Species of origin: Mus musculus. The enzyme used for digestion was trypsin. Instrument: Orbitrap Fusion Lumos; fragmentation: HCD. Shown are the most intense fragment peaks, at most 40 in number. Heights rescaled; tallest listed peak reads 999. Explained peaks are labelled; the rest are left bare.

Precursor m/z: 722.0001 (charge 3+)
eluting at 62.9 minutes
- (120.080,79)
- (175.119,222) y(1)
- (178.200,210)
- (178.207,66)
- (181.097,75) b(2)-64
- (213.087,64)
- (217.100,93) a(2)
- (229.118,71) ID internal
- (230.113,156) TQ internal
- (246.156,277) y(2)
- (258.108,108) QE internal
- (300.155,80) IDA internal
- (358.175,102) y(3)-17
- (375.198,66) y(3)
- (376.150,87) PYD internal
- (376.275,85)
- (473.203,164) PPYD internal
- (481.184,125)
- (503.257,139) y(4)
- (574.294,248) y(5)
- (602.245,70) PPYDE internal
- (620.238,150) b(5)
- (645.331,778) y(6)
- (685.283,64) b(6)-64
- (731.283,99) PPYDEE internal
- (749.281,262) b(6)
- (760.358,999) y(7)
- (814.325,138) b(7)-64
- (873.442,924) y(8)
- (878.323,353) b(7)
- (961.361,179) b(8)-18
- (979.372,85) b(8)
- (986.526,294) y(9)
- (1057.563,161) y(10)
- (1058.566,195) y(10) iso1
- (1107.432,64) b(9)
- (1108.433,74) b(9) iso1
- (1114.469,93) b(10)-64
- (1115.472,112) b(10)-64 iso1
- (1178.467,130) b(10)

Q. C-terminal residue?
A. Arginine, written R.

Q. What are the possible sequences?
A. M[Oxidation]PPYDEETQAIIDAAQEAR
How sure: 0.98

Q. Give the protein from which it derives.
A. Glucosidase 2 subunit beta (Prkcsh, O08795), residues 349 to 367.

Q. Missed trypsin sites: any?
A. No missed sites.

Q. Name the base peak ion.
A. m/z 760.358, ion y(7), the last 7 residues (DAAQEAR), charge 1+.